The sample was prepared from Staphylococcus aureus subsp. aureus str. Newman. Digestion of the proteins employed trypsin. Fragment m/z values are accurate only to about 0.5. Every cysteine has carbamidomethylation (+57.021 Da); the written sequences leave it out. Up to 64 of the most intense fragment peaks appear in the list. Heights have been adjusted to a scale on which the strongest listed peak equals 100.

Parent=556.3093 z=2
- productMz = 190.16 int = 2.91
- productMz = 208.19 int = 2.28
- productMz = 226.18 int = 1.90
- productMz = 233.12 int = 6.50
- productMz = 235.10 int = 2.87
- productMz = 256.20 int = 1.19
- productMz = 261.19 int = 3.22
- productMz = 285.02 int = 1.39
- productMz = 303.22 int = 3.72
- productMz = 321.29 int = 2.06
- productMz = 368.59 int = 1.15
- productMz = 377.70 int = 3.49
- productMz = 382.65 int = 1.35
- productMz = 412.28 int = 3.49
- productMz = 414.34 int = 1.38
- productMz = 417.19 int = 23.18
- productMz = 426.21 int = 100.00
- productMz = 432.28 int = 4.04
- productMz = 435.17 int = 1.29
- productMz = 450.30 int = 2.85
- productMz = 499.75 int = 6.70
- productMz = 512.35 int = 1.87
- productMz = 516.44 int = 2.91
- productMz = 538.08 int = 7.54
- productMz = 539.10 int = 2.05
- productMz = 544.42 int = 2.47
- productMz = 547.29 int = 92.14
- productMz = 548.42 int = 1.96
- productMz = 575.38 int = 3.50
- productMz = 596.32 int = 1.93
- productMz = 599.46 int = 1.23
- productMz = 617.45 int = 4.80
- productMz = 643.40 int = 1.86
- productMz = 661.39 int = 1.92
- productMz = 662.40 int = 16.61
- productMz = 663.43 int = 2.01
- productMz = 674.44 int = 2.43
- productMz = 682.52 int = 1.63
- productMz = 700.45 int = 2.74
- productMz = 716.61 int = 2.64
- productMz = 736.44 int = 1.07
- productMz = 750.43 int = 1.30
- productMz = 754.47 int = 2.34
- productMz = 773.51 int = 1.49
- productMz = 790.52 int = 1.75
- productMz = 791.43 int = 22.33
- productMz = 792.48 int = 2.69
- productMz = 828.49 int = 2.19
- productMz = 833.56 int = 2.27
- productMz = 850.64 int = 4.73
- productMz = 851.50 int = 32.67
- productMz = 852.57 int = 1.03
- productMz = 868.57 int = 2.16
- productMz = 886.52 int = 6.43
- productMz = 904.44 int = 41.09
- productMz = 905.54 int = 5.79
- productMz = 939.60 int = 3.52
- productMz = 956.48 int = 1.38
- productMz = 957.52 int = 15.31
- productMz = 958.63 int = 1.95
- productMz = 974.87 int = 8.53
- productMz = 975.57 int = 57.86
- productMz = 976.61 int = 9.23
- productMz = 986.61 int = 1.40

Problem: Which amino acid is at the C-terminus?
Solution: Lysine (K)

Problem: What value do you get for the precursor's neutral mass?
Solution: The expression (m/z − 1.00728) × 2 evaluates to 1110.604 Da.

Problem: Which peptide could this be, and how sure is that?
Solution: K(+8)AIESYWAK(+8) 99%

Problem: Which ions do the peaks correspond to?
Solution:
b2-H2O 190.16
y2 226.18
b3-H2O 303.22
b3 321.29
y3 412.28
b4-H2O 432.28
b4 450.30
prec-H2O^2 547.29
y4 575.38
y5 662.40
y5+i 663.43
b6 700.45
y6 791.43
y6+i 792.48
b7-H2O 868.57
y7 904.44
y7+i 905.54
b8-H2O 939.60
b8 957.52
b8+i 958.63
y8 975.57
y8+i 976.61

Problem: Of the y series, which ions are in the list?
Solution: y2, y3, y4, y5, y6, y7 and y8.

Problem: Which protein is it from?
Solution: 5-methyltetrahydropteroyltriglutamate--homocysteine methyltransferase (metE, A6QE38), residues 22 to 30.